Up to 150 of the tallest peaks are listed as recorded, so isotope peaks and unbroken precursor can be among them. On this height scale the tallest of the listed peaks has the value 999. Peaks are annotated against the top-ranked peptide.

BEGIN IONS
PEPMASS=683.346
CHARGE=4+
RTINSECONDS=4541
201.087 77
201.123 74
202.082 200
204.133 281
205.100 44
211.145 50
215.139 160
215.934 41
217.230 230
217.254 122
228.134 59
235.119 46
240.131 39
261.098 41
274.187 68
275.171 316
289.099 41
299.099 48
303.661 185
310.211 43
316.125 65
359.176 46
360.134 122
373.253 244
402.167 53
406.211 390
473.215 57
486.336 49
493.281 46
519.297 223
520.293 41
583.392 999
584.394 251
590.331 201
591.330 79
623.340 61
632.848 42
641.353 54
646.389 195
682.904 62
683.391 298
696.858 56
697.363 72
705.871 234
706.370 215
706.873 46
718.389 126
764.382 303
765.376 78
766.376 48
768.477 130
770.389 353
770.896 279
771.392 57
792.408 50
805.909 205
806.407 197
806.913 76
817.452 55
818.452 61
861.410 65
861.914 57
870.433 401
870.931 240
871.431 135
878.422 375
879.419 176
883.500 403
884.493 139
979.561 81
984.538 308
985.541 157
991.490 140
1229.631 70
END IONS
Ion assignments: 204.13 (y2 +GK) | 275.17 (y3 +A) | 406.21 (y4 +M) | 519.30 (y5 +I) | 590.33 (y6 +A) | 764.38 (y7 +C[Propionamide]) | 878.42 (y8 +N) | 991.49 (y9 +L) | 646.39 (b6) | 979.56 (b9 +PHV) | 641.35 (b13^2+) | 705.87 (b14^2+ +E) | 770.39 (b15^2+ +E) | 805.91 (b16^2+ +A) | 870.43 (b17^2+ +E) | 696.86 (b14-H2O^2+) | 697.36 (b14-NH3^2+) | 201.09 (internal EA) | 201.12 (internal TV) | 202.08 (internal GGS) | 215.14 (internal IT) | 228.13 (internal LN) | 235.12 (internal PH) | 359.18 (internal C[Propionamide]AI) | 360.13 (internal NC[Propionamide]A) | 473.22 (internal LNC[Propionamide]A) | 591.33 (y6 13C) | 706.37 (b14^2+ 13C) | 706.87 (b14^2+ 13C2) | 770.90 (b15^2+ 13C) | 771.39 (b15^2+ 13C2) | 806.41 (b16^2+ 13C) | 806.91 (b16^2+ 13C2) | 870.93 (b17^2+ 13C) | 871.43 (b17^2+ 13C2) | 879.42 (y8 13C)
Interpretation: KGITVFPHVGGSTEEAELNC[Propionamide]AIMAGK
Conf.: 0.90
Modified residues: propionamide on C20 | Calculated monoisotopic mass: 2729.3517 Da | Share of listed intensity explained: 56% | Species: Streptococcus mutans | Order not shown by the fragments: K1-F6, P7-V9, G10-T13, G25-K26

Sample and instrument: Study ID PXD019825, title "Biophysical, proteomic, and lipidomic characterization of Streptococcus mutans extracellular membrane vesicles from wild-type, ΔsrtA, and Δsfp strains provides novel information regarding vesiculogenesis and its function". Material from Streptococcus mutans serotype C was analysed. For digestion, trypsin was used. Note that the instrument was Q Exactive HF.